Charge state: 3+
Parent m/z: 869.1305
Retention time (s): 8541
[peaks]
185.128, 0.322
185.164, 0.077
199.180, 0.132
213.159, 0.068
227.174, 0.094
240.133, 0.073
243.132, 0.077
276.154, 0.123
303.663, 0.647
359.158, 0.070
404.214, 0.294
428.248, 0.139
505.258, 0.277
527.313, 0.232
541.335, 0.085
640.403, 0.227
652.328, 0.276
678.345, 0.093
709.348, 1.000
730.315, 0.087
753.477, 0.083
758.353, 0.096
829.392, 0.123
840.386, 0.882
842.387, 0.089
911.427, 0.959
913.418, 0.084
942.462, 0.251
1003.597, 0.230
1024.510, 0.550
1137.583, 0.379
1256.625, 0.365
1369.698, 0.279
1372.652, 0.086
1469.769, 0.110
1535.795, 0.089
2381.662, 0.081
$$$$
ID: AIEGTEEVIKADLVLLAMGFTGAEK
Probability correct: 99%
Could also be: none close
PTMs: none; Chemical formula: C116H193N27O38S; Calculated monoisotopic mass: 2604.3721 Da; Bond coverage: 16 of 24; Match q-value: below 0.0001; Measured neutral mass: 2604.370 Da; Residues the ladder does not order: A1-I2, E3-E7, A11-D12, G22-A23, E24-K25
Labelled peaks: 185.128 is b2; 185.164 is internal-VI-CO; 199.180 is internal-LL-CO; 213.159 is internal-VI; 227.174 is internal-LL; 243.132 is internal-IE; 276.154 is y2; 404.214 is y4; 428.248 is internal-IKAD; 505.258 is y5; 652.328 is y6; 709.348 is y7; 730.315 is b7; 829.392 is b8; 840.386 is y8; 911.427 is y9; 942.462 is b9; 1024.510 is y10; 1137.583 is y11; 1256.625 is b12; 1369.698 is b13; 1535.795 is y15

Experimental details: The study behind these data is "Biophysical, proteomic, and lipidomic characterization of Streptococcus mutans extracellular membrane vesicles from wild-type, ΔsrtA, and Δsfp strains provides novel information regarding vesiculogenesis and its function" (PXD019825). Organism: Streptococcus mutans serotype C. Sample conditions: material: cytoplasmic membrane; medium: Terleckyj defined medium; genotype: wild type. Cleavage enzyme: trypsin. Measurements were performed with Q Exactive HF as the instrument.